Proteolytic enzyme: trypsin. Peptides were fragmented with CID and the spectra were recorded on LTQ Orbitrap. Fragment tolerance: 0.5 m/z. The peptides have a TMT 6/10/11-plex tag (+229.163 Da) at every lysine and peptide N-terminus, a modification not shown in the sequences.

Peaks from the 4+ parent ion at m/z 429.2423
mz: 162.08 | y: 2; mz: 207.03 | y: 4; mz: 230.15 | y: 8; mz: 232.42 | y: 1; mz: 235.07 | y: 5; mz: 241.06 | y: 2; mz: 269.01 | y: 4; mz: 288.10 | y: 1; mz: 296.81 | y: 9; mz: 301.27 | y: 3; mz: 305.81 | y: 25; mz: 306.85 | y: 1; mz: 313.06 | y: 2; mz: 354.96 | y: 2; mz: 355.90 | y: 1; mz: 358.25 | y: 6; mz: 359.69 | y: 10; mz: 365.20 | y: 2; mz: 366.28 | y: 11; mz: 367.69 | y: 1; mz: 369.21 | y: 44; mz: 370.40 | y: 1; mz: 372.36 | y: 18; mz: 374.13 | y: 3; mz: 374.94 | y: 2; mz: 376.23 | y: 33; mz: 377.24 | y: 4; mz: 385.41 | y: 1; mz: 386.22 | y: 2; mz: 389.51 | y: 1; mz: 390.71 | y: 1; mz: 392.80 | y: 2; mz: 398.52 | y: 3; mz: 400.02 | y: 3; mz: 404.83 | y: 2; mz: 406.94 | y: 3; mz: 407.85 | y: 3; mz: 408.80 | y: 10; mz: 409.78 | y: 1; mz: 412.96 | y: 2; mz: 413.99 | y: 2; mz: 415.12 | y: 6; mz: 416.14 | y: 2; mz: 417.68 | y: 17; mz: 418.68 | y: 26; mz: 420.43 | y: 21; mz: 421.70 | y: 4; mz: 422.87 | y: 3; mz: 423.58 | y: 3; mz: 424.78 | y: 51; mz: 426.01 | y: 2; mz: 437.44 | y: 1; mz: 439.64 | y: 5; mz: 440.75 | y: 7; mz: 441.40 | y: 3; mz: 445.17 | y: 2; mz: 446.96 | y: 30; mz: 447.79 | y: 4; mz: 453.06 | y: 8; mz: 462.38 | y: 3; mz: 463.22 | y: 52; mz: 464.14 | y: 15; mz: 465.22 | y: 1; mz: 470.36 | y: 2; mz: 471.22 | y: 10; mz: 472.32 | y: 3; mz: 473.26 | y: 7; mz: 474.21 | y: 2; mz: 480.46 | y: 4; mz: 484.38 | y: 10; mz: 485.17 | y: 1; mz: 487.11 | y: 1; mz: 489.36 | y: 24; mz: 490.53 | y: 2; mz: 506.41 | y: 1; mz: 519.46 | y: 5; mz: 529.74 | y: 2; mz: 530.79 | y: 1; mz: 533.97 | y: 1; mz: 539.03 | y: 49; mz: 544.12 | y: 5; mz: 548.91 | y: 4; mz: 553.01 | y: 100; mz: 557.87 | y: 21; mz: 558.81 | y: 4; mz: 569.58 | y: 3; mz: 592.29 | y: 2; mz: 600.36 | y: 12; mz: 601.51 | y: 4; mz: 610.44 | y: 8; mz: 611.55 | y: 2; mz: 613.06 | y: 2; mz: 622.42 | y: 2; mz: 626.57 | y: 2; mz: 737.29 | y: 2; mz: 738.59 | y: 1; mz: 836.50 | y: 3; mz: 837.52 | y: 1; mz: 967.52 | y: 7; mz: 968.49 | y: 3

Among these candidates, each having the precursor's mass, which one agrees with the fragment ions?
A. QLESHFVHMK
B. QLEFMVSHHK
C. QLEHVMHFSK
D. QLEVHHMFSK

QLEHVMHFSK (C). A count of matched b and y ions gives 11 for A, 17 for B, 26 for C and 22 for D.

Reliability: 99%
Peak annotations:
305.81	y3^2
369.21	b4^2 or b7^3
372.36	y7^3
376.23	y1
377.24	y1+i
418.68	b5^2
424.78	parent-H2O^4
446.96	b9^3 or y9-H2O^3
453.06	y9^3
463.22	y2
464.14	y2+i
471.22	b2
472.32	b2+i
484.38	b6^2
489.36	y6^2
553.01	b7^2
557.87	y7^2
592.29	y3-H2O
600.36	b3
601.51	b3+i
610.44	y3
611.55	y3+i
622.42	y8^2
737.29	b4
836.50	b5
837.52	b5+i
967.52	b6
968.49	b6+i